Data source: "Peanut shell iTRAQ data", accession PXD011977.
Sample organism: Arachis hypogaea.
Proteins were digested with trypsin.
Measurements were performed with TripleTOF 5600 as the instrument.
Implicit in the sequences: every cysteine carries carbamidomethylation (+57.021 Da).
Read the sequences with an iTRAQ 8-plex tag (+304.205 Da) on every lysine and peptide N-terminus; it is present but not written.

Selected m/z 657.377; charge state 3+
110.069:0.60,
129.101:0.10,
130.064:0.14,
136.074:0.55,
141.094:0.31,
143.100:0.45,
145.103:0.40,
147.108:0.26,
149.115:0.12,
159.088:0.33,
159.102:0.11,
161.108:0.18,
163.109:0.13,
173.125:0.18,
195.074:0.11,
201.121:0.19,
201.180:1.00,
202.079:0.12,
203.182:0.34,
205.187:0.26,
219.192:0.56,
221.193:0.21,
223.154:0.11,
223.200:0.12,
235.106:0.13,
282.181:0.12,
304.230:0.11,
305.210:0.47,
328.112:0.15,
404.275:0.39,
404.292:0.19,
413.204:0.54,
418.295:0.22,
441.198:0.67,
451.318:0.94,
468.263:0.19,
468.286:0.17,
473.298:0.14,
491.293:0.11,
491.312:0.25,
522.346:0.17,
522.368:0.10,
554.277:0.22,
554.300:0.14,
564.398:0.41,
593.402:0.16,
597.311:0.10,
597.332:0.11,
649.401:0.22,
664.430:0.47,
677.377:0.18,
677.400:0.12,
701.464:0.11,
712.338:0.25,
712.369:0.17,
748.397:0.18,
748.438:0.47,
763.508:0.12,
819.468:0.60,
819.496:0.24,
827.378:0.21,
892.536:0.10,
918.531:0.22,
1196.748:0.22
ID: VSWAAVYSTHLK, 99%
Monoisotopic mass: 1969.1247 Da | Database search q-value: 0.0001 | Order taken from the database: Y7-T9
Peaks accounted for:
imm. H 110.069
imm. Y 136.074
whole tag 305.210
b1 404.275
y1 451.318
b2-H2O 473.298
b2 491.312
y2 564.398
a3 649.401
b3 677.400
y3 701.464
b4 748.438
b5 819.468
b6 918.531